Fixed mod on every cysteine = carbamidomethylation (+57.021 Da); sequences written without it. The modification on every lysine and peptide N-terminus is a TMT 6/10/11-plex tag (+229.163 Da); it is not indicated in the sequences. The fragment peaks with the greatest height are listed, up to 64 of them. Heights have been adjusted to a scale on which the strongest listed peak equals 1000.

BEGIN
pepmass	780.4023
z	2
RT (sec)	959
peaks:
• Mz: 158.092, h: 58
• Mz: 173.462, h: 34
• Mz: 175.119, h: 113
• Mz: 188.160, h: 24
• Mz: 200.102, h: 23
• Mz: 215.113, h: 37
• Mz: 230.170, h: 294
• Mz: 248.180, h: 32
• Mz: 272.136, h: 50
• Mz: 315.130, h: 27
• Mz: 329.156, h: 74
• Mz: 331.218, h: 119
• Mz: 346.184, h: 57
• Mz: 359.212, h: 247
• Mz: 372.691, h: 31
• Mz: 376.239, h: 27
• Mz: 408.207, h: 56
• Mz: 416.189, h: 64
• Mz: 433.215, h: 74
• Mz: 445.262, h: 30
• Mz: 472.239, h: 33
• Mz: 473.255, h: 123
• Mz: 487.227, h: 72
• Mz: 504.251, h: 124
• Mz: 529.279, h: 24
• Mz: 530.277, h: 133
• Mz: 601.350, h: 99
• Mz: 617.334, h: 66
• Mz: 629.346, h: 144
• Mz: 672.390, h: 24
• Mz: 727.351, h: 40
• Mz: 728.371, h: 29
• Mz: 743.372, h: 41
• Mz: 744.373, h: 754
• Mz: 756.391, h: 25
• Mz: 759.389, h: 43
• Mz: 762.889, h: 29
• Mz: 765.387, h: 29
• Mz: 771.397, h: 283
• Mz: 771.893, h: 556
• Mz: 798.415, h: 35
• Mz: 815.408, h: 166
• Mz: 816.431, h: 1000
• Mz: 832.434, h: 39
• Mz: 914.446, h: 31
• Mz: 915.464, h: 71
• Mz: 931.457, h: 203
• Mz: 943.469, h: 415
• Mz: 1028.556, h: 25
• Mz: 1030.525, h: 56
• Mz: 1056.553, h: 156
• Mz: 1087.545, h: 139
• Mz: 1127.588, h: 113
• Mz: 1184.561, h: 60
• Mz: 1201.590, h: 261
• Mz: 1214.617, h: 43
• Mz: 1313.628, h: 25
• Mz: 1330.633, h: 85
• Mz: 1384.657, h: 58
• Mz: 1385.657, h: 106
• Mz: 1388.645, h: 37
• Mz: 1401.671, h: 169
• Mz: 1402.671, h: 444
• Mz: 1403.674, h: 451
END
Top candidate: ENGVDAQIASGGGR
P(correct): 99%
Molecular formula: C60[13C]4H107N20[15N]O24
Theoretical neutral mass: 1558.7902 Da
Precursor mass error: -0.1 ppm
Share of listed intensity explained: 76%
Bonds covered: 11 of 13
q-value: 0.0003
Source protein: 2,3-bisphosphoglycerate-independent phosphoglycerate mutase 1 (PGM1, O04499)
Location: 192-205
Taxon: Arabidopsis thaliana
Measured neutral mass: 1558.790 Da
Fragment ions:
* 175.12 = y1
* 346.18 = y4
* 433.22 = y5
* 504.25 = y6
* 617.33 = y7
* 816.43 = y9
* 931.46 = y10
* 1030.53 = y11
* 1087.55 = y12
* 1201.59 = y13
* 359.21 = b1
* 473.26 = b2
* 530.28 = b3
* 629.35 = b4
* 744.37 = b5
* 815.41 = b6
* 943.47 = b7
* 1056.55 = b8
* 1127.59 = b9
* 1214.62 = b10
* 158.09 = y1-NH3
* 215.11 = y2-NH3
* 272.14 = y3-NH3
* 329.16 = y4-NH3
* 416.19 = y5-NH3
* 487.23 = y6-NH3
* 728.37 = y8-NH3
* 798.42 = y9-H2O
* 1184.56 = y13-NH3
* 727.35 = b5-NH3
* 331.22 = a1
* 445.26 = a2
* 601.35 = a4
* 1028.56 = a8
* 771.40 = p-H2O++
* 771.89 = p-NH3++
* 200.10 = internal-AQ
* 315.13 = internal-DAQ
* 230.17 = intact tag

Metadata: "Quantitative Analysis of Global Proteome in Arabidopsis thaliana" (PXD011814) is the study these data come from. The sample was taken from Arabidopsis thaliana. Experimental condition: material: seedling. Digestion: trypsin. Precursors were fragmented using HCD; instrument: Q Exactive.